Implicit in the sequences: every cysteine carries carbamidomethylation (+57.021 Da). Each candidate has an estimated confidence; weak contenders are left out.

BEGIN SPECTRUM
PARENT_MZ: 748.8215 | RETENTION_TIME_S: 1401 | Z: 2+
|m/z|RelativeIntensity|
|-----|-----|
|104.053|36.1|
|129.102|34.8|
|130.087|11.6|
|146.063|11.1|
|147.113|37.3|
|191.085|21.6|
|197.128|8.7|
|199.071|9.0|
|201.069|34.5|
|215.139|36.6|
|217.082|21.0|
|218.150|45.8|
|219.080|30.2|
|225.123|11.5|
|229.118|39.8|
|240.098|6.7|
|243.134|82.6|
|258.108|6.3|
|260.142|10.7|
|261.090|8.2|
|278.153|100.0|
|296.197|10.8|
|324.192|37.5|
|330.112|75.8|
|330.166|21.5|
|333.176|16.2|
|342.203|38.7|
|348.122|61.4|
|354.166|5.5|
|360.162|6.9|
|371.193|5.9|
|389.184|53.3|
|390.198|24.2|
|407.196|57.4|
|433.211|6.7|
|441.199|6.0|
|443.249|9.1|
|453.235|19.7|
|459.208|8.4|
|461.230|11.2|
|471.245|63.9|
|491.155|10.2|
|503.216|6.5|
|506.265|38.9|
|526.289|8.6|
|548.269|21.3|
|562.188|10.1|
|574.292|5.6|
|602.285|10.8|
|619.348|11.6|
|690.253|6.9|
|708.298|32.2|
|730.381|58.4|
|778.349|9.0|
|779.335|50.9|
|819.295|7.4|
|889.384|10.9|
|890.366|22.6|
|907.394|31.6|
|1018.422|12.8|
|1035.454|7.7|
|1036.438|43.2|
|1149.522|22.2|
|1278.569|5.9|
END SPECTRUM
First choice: M(ox)AELELACGSEDR, probability 0.90
Mods: oxidation on M1
Precursor error: +0.1 ppm
Share of listed intensity explained: 26%
Bond coverage: 4 of 12
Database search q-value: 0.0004
Residues whose order the peaks leave open: M1-A2, L6-R13
Matched peaks: 104.053 (Imm-M), 191.085 (a2), 201.069 (b2-H2O), 219.080 (b2), 330.112 (b3-H2O), 348.122 (b3), 889.384 (y8-H2O), 890.366 (y8-NH3), 907.394 (y8), 1018.422 (y9-H2O), 1036.438 (y9), 1149.522 (y10), 1278.569 (y11)

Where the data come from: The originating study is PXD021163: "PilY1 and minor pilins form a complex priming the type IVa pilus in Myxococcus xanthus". Biological source: Myxococcus xanthus DK 1622. Experimental condition: strain: DK1622 derivative. The proteins had been digested by trypsin. Measured on Q Exactive.